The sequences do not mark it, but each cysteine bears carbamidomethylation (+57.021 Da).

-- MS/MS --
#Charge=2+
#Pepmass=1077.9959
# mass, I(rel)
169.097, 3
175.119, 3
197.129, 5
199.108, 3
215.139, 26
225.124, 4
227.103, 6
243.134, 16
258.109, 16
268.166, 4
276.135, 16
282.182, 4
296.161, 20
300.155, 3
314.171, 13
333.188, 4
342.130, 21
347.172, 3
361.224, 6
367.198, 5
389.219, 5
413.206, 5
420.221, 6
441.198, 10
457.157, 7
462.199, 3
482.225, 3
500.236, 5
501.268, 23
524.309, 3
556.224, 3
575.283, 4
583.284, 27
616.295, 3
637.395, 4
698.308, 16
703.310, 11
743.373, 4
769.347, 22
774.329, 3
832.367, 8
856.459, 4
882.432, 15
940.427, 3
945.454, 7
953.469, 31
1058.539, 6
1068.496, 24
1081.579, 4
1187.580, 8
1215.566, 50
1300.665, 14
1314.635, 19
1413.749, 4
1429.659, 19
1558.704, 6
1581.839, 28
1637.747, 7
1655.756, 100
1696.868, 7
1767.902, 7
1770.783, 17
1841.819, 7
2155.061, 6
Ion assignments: y1 175.119; y3 333.188; y4 420.221; y5 583.284; y6 698.308; y7 769.347; y8 882.432; y9 953.469; y10 1068.496; y11 1215.566; y12 1314.635; y13 1429.659; y14 1558.704; y15 1655.756; y16 1770.783; y17 1841.819; b2 243.134; b3 314.171; b5 500.236; b9 940.427; y15-H2O 1637.747; b2-H2O 225.124; b3-H2O 296.161; b4-H2O 367.198; b5-H2O 482.225; a2 215.139; internal PE-CO 199.108; internal PE 227.103; internal AAD 258.109; internal DAL 300.155; internal DPE 342.130; internal PEDV 441.198; internal DPED 457.157
Candidates:
#1 EIAADPEDVFDALADYSGTR: almost certain
Modified residues: none
Elemental formula: C93H139N23O36
Mass error: +0.9 ppm
Source protein: Polyketide cyclase / dehydrase and lipid transport (SRIMR7_07185, A0ABY3YVW3)

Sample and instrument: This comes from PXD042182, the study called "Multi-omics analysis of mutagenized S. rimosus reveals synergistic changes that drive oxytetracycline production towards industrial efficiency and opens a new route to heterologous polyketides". The analysed material came from Streptomyces rimosus subsp. rimosus. Sample details: material: cells. Digestion was done with trypsin. Mass spectrometer used: Q Exactive HF. Fragments with a clear isotope pattern were recalculated as singly charged ions.